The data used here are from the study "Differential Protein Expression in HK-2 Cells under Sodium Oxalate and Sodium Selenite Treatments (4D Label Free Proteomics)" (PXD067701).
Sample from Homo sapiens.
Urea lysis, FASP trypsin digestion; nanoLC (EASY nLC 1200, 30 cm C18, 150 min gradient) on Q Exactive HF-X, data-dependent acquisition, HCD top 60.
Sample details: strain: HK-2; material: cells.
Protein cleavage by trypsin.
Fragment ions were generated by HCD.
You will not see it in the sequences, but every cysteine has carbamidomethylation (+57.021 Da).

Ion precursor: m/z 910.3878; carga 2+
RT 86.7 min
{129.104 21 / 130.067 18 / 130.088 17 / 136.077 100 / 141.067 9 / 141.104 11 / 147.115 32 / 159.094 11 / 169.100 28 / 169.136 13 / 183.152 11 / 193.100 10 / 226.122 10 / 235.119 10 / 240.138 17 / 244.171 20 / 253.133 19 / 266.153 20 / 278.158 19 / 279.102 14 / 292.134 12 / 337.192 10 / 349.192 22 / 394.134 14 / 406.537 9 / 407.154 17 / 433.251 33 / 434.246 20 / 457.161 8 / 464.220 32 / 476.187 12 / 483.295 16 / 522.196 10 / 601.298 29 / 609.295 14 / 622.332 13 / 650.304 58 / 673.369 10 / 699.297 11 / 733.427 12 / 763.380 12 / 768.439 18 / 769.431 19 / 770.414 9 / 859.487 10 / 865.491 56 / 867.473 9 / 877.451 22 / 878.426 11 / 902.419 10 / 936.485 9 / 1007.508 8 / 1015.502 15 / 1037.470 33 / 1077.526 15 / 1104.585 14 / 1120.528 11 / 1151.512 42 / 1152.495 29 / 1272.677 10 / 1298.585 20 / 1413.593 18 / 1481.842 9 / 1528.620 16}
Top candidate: AGYDDFNCNIWDAMK (firm)
Precursor mass error: +14.8 ppm; Matched intensity: 41%; From protein: Guanine nucleotide-binding protein G(I)/G(S)/G(T) subunit beta-2 (GNB2, P62879); Location: 287-301; Organism: Homo sapiens; Peptide ends: one end was not made by the enzyme
Annotated peaks:
{129.104 21 = y(1)-H2O / 130.067 18 = unknown / 130.088 17 = y(1)-NH3 / 136.077 100 = imm. Y / 141.067 9 = unknown / 141.104 11 = unknown / 147.115 32 = y(1) / 159.094 11 = imm. W / 169.100 28 = unknown / 169.136 13 = unknown / 183.152 11 = unknown / 193.100 10 = unknown / 226.122 10 = unknown / 235.119 10 = unknown / 240.138 17 = unknown / 244.171 20 = unknown / 253.133 19 = unknown / 266.153 20 = unknown / 278.158 19 = y(2) / 279.102 14 = unknown / 292.134 12 = b(3) / 337.192 10 = unknown / 349.192 22 = y(3) / 394.134 14 = unknown / 406.537 9 = unknown / 407.154 17 = b(4) / 433.251 33 = unknown / 434.246 20 = unknown / 457.161 8 = unknown / 464.220 32 = y(4) / 476.187 12 = unknown / 483.295 16 = unknown / 522.196 10 = b(5) / 601.298 29 = unknown / 609.295 14 = unknown / 622.332 13 = unknown / 650.304 58 = y(5) / 673.369 10 = unknown / 699.297 11 = unknown / 733.427 12 = unknown / 763.380 12 = y(6) / 768.439 18 = unknown / 769.431 19 = unknown / 770.414 9 = unknown / 859.487 10 = unknown / 865.491 56 = unknown / 867.473 9 = unknown / 877.451 22 = unknown / 878.426 11 = unknown / 902.419 10 = unknown / 936.485 9 = unknown / 1007.508 8 = unknown / 1015.502 15 = unknown / 1037.470 33 = y(8) / 1077.526 15 = unknown / 1104.585 14 = unknown / 1120.528 11 = unknown / 1151.512 42 = y(9) / 1152.495 29 = unknown / 1272.677 10 = unknown / 1298.585 20 = y(10) / 1413.593 18 = y(11) / 1481.842 9 = unknown / 1528.620 16 = y(12)}